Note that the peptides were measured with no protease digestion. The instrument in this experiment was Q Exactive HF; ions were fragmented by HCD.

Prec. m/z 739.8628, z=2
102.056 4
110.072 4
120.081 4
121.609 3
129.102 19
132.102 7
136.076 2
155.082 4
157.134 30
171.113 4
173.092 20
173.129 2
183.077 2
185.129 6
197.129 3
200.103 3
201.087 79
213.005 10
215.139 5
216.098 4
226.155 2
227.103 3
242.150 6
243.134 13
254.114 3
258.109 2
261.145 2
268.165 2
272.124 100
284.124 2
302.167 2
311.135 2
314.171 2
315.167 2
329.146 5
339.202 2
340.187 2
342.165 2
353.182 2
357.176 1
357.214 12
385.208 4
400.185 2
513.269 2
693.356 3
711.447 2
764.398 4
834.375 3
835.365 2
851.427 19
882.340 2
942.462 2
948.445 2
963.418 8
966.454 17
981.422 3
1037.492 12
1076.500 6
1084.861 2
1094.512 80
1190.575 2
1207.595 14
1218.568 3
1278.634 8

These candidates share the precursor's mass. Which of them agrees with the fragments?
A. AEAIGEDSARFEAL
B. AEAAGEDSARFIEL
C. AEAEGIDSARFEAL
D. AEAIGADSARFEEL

D - AEAIGADSARFEEL. The number of matched b and y ions is 8 for A, 8 for B, 5 for C and 16 for D.

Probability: 0.99
Peaks accounted for: 132.102: y1, 261.145: y2, 693.356: y5, 764.398: y6, 851.427: y7, 966.454: y8, 1037.492: y9, 1094.512: y10, 1207.595: y11, 1278.634: y12, 201.087: b2, 272.124: b3, 385.208: b4, 513.269: b6, 942.462: b10, 1218.568: b12, 243.134: y2-H2O, 948.445: y8-H2O, 1076.500: y10-H2O, 1190.575: y11-NH3, 183.077: b2-H2O, 254.114: b3-H2O, 173.092: a2, 357.214: a4, 157.134: internal AI-CO, 171.113: internal IG, 185.129: internal AI, 242.150: internal AIG, 314.171: internal EAI, 357.176: internal IGAD, 102.056: immonium E, 120.081: immonium F